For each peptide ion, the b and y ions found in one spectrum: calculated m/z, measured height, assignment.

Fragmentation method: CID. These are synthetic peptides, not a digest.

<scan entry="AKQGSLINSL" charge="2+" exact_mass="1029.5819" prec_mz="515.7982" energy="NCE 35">
<peak_mz>698.420 450.251 831.457 812.462 333.177 585.336 219.134 385.219 472.251 200.139 446.261 559.345 899.495 646.377 328.198 703.398 480.280 406.735 959.552 293.171</peak_mz>
<intensity>1.00 0.63 0.44 0.40 0.38 0.33 0.25 0.23 0.20 0.20 0.17 0.15 0.11 0.09 0.09 0.08 0.06 0.04 0.01 0.01</intensity>
<ann>"b7" "b9^2" "y8" "b8" "y3" "b6" "y2" "b4" "b5" "b2" "y4" "y5" "b9" "y6" "b3" "y7" "y9^2" "b8^2" "y9" "b6^2"</ann>
</scan>

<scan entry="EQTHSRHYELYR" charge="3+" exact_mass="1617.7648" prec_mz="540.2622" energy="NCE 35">
<peak_mz>681.339 562.286 743.372 630.815 580.309 451.266 440.719 520.239 518.770 438.707 722.834 880.431 372.190 584.760 739.348 641.302 175.119 496.215 745.368 338.182 258.108 876.407 370.178 359.156 583.247 226.137 248.611 292.127 1281.597</peak_mz>
<intensity>1.00 0.75 0.31 0.30 0.28 0.19 0.15 0.15 0.11 0.09 0.08 0.08 0.07 0.06 0.04 0.04 0.04 0.04 0.03 0.03 0.03 0.02 0.01 0.01 0.01 0.01 0.01 0.01 0.01</intensity>
<ann>"y10^2" "y8^2" "y5" "y9^2" "y4" "y3" "y6^2" "b8^2" "y7^2" "b7^2" "b11^2" "y6" "y5^2" "b9^2" "b6" "b10^2" "y1" "b4" "y11^2" "y2" "b2" "b7" "b6^2" "b3" "b5" "y3^2" "b4^2" "b5^2" "b10"</ann>
</scan>

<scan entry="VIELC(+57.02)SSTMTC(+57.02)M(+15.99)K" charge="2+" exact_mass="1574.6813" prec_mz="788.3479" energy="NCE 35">
<peak_mz>555.227 1121.409 961.379 682.272 1122.517 874.347 1234.493 686.267 454.179 342.202 1021.469 1363.536 615.317 455.286 617.750 702.349 890.429 738.814 294.148 561.208 1282.548 1429.583 481.193 789.381 394.161 1476.620</peak_mz>
<intensity>1.00 0.98 0.92 0.63 0.55 0.54 0.46 0.42 0.33 0.29 0.29 0.29 0.28 0.28 0.24 0.15 0.13 0.11 0.09 0.08 0.08 0.06 0.01 0.01 0.01 0.01</intensity>
<ann>"y4" "y9" "y8" "y11^2" "b10" "y7" "y10" "y5" "y3" "b3" "b9" "y11" "b5" "b4" "y10^2" "b6" "b8" "y12^2" "y2" "y9^2" "b11" "b12" "y8^2" "b7" "y6^2" "y12"</ann>
</scan>

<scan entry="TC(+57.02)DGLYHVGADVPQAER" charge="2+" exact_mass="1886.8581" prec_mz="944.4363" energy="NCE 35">
<peak_mz>699.378 1189.494 600.310 1178.591 1041.532 756.384 1288.563 847.340 1341.655 814.405 885.442 813.897 1074.467 1003.430 1385.615 1713.754 671.331 589.799 710.281 893.912 757.341 547.218 693.311 443.225 1513.674 503.257 727.873 946.409 1511.760 375.199 1584.711 377.113 595.251 502.219 1626.787 1454.739 644.785 434.134 304.162 521.270 537.737 857.380 942.464</peak_mz>
<intensity>1.00 0.39 0.37 0.35 0.34 0.33 0.26 0.24 0.15 0.15 0.08 0.07 0.06 0.06 0.04 0.04 0.04 0.04 0.03 0.02 0.02 0.02 0.02 0.02 0.02 0.01 0.01 0.01 0.01 0.01 0.01 0.01 0.01 0.01 0.01 0.01 0.01 0.01 0.01 0.01 0.01 0.01 0.01</intensity>
<ann>"y6" "b11" "y5" "y11" "y10" "y14^2" "b12" "b7" "y12" "y7" "y8" "y15^2" "b10" "b9" "b13" "b16" "y12^2" "y11^2" "b6" "y16^2" "b14^2" "b5" "b13^2" "y8^2" "b14" "y4" "y13^2" "b8" "y14" "y3" "b15" "b3" "b11^2" "b9^2" "y15" "y13" "b12^2" "b4" "y2" "y10^2" "b10^2" "b16^2" "y9"</ann>
</scan>

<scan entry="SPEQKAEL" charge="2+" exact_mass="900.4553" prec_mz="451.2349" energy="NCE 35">
<peak_mz>407.719 770.368 385.688 442.193 717.378 588.335 185.092 641.325 460.277 570.288 314.135 132.102 359.193 332.182 261.145 321.166 814.430</peak_mz>
<intensity>1.00 0.39 0.39 0.36 0.31 0.23 0.15 0.15 0.10 0.10 0.10 0.05 0.05 0.04 0.02 0.02 0.01</intensity>
<ann>"y7^2" "b7" "b7^2" "b4" "y6" "y5" "b2" "b6" "y4" "b5" "b3" "y1" "y6^2" "y3" "y2" "b6^2" "y7"</ann>
</scan>

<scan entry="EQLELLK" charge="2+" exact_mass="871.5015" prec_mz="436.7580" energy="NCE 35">
<peak_mz>373.281 502.324 260.197 615.408 147.113 613.319 258.108 726.403 371.193 372.237 308.207 743.466 500.235</peak_mz>
<intensity>1.00 0.80 0.74 0.42 0.28 0.19 0.04 0.03 0.02 0.01 0.01 0.01 0.01</intensity>
<ann>"y3" "y4" "y2" "y5" "y1" "b5" "b2" "b6" "b3" "y6^2" "y5^2" "y6" "b4"</ann>
</scan>

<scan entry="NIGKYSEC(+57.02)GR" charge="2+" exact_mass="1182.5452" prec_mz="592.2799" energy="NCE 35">
<peak_mz>771.309 478.716 956.425 608.246 535.258 576.314 392.171 228.134 899.404 521.214 450.206 285.156 792.389 413.251 663.346 505.224 1009.441 232.140 952.419 175.119 386.158 304.626 332.177 476.713 1069.510</peak_mz>
<intensity>1.00 0.67 0.65 0.36 0.26 0.19 0.18 0.13 0.11 0.09 0.08 0.08 0.07 0.04 0.03 0.02 0.02 0.01 0.01 0.01 0.01 0.01 0.01 0.01 0.01</intensity>
<ann>"y6" "y8^2" "y8" "y5" "y9^2" "b5" "y3" "b2" "y7" "y4" "y7^2" "b3" "b7" "b4" "b6" "b9^2" "b9" "y2" "b8" "y1" "y6^2" "y5^2" "b6^2" "b8^2" "y9"</ann>
</scan>

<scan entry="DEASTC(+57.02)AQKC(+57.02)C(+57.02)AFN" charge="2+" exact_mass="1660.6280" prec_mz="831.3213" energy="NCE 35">
<peak_mz>765.294 691.760 799.323 863.320 991.415 1382.513 773.808 1151.446 709.286 671.228 1311.476 656.242 673.768 927.381 735.261 998.418 1158.449 664.224 316.114 280.129 1259.497 403.146 630.252 511.197 576.226 351.166 245.077 504.194 579.728 1346.529 496.211 464.194 1529.582 1417.566 1546.608</peak_mz>
<intensity>1.00 0.61 0.38 0.26 0.22 0.21 0.20 0.18 0.17 0.16 0.15 0.14 0.12 0.11 0.11 0.11 0.10 0.08 0.06 0.05 0.05 0.05 0.04 0.04 0.04 0.03 0.03 0.02 0.02 0.02 0.01 0.01 0.01 0.01 0.01</intensity>
<ann>"b13^2" "b12^2" "y6" "b8" "b9" "b12" "y13^2" "b10" "y12^2" "y5" "b11" "b11^2" "y11^2" "y7" "b7" "y8" "y9" "b6" "b3" "y2" "y10" "b4" "y10^2" "y4" "b10^2" "y3" "b2" "b5" "y9^2" "y11" "b9^2" "y7^2" "b13" "y12" "y13"</ann>
</scan>

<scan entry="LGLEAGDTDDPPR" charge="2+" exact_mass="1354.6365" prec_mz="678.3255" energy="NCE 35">
<peak_mz>987.427 369.224 872.374 872.400 943.412 656.325 484.251 484.277 1072.454 593.273 700.326 413.239 815.353 621.784 599.278 272.172 757.373 541.298 472.209 284.197 1242.560 1084.479 1181.532 408.180 536.731 1185.538</peak_mz>
<intensity>1.00 0.97 0.57 0.57 0.36 0.23 0.19 0.19 0.13 0.11 0.10 0.10 0.09 0.09 0.07 0.05 0.05 0.04 0.04 0.04 0.02 0.02 0.01 0.01 0.01 0.01</intensity>
<ann>"b10" "y3" "y8" "b9" "y9" "b7" "y4" "b5" "y10" "y11^2" "y6" "b4" "y7" "y12^2" "y5" "y2" "b8" "b6" "y9^2" "b3" "y12" "b11" "b12" "y7^2" "y10^2" "y11"</ann>
</scan>

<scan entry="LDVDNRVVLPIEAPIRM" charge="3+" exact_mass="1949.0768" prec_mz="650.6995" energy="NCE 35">
<peak_mz>463.760 1024.579 926.513 716.376 516.296 911.495 512.793 717.901 520.302 587.333 561.319 617.861 682.383 812.426 456.251 861.490 829.460 1039.597 754.443 406.717 901.020 919.004 258.652 713.358 569.836 443.214 697.421 229.118 306.159 1234.715 822.970 766.428 419.243 328.187 557.257 358.692 415.234 294.170 1121.631 1138.665 357.182 1363.758 1434.795 1237.734 210.125</peak_mz>
<intensity>1.00 0.49 0.37 0.29 0.25 0.22 0.21 0.21 0.20 0.18 0.16 0.09 0.09 0.09 0.09 0.08 0.06 0.05 0.02 0.02 0.02 0.01 0.01 0.01 0.01 0.01 0.01 0.01 0.01 0.01 0.01 0.01 0.01 0.01 0.01 0.01 0.01 0.01 0.01 0.01 0.01 0.01 0.01 0.01 0.01</intensity>
<ann>"y8^2" "b9" "y8" "y6" "y4" "b8" "b9^2" "b13^2" "y9^2" "y5" "b10^2" "b11^2" "b12^2" "b7" "b8^2" "y15^2" "y7" "y9" "y13^2" "b7^2" "b16^2" "y16^2" "y4^2" "b6" "y10^2" "b4" "y12^2" "b2" "y2" "b11" "b15^2" "b14^2" "y3" "b3" "b5" "y6^2" "y7^2" "y5^2" "b10" "y10" "b6^2" "b12" "b13" "y11" "y3^2"</ann>
</scan>

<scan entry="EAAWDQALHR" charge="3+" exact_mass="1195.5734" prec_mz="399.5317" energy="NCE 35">
<peak_mz>370.196 463.236 312.178 312.682 498.754 248.653 175.119 534.273 201.087 213.135 496.299 272.124 573.230 156.593 425.262 701.289 458.203 624.358 739.385 772.326 885.410</peak_mz>
<intensity>1.00 0.29 0.18 0.18 0.10 0.03 0.01 0.01 0.01 0.01 0.01 0.01 0.01 0.01 0.01 0.01 0.01 0.01 0.01 0.01 0.01</intensity>
<ann>"y6^2" "y7^2" "y2" "y5^2" "y8^2" "y4^2" "y1" "y9^2" "b2" "y3^2" "y4" "b3" "b5" "y2^2" "y3" "b6" "b4" "y5" "y6" "b7" "b8"</ann>
</scan>

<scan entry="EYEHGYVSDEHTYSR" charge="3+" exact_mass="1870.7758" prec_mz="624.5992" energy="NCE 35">
<peak_mz>657.291 526.262 725.821 396.685 497.715 332.164 547.249 425.214 1080.427 663.321 790.342 673.768 994.422 559.215 1209.469 628.781 878.368 262.151 792.363 454.199 907.390 779.299 849.339 616.236 605.238 293.113 805.823 1093.491 422.156 871.874 540.717 965.400 1313.576 1256.554 280.111 175.119 213.111</peak_mz>
<intensity>1.00 0.77 0.76 0.69 0.31 0.31 0.30 0.28 0.26 0.21 0.20 0.12 0.11 0.08 0.07 0.07 0.07 0.07 0.07 0.06 0.05 0.05 0.04 0.04 0.03 0.03 0.02 0.02 0.02 0.02 0.02 0.01 0.01 0.01 0.01 0.01 0.01</intensity>
<ann>"y11^2" "y4" "y12^2" "y6^2" "y8^2" "y5^2" "y9^2" "y3" "b9" "y5" "y13^2" "b11^2" "y8" "b4" "b10" "y10^2" "b7" "y2" "y6" "y7^2" "y7" "b6" "b14^2" "b5" "b10^2" "b2" "b13^2" "y9" "b3" "y14^2" "b9^2" "b8" "y11" "y10" "b4^2" "y1" "y3^2"</ann>
</scan>

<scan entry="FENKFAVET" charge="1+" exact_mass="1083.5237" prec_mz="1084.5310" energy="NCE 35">
<peak_mz>836.430 965.473 737.362 666.325 808.420 519.256 694.377 937.463 391.161 566.282 419.214 348.177</peak_mz>
<intensity>1.00 0.93 0.31 0.27 0.15 0.11 0.08 0.04 0.03 0.01 0.01 0.01</intensity>
<ann>"b7" "b8" "b6" "b5" "y7" "b4" "y6" "y8" "b3" "y5" "y4" "y3"</ann>
</scan>